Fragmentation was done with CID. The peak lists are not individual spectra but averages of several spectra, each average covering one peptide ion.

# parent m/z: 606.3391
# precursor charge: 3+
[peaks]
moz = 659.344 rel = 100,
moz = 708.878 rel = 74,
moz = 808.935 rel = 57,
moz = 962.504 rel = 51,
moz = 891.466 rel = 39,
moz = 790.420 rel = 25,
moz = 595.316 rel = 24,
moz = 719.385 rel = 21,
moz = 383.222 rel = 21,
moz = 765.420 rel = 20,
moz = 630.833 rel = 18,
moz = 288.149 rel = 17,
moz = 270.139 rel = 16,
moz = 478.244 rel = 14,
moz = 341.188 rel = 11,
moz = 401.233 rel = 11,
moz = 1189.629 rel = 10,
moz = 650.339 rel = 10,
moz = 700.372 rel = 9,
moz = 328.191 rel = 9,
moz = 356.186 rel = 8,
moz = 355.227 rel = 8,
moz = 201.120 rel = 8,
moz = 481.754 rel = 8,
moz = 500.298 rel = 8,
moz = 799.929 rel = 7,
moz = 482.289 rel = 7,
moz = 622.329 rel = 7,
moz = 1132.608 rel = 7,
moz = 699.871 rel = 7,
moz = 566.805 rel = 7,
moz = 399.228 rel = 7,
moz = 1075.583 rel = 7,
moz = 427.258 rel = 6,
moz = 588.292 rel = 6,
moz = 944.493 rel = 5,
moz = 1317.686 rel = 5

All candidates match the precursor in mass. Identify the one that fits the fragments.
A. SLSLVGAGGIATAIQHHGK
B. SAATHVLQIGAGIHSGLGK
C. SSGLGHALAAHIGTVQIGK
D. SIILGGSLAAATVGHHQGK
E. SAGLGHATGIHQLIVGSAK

A - SLSLVGAGGIATAIQHHGK. How many b and y ions match? 22 for A, 0 for B, 1 for C, 4 for D and 1 for E.

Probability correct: 99%
Peak identities:
- y14^2+, 659.344
- y15^2+, 708.878
- y17^2+, 808.935
- y9, 962.504
- y8, 891.466
- y7, 790.420
- y12^2+, 595.316
- y6, 719.385
- b4-H2O, 383.222
- y16^2+, 765.420
- y13^2+, 630.833
- b3, 288.149
- b3-H2O, 270.139
- y4, 478.244
- y3, 341.188
- b4, 401.233
- y12, 1189.629
- y14-H2O^2+, 650.339
- y15-H2O^2+ iso1, 700.372
- b2, 201.120
- y9^2+, 481.754
- b5, 500.298
- y17-H2O^2+, 799.929
- b5-H2O, 482.289
- y11, 1132.608
- y15-H2O^2+, 699.871
- y11^2+, 566.805
- y10, 1075.583
- y9-H2O, 944.493
- y14, 1317.686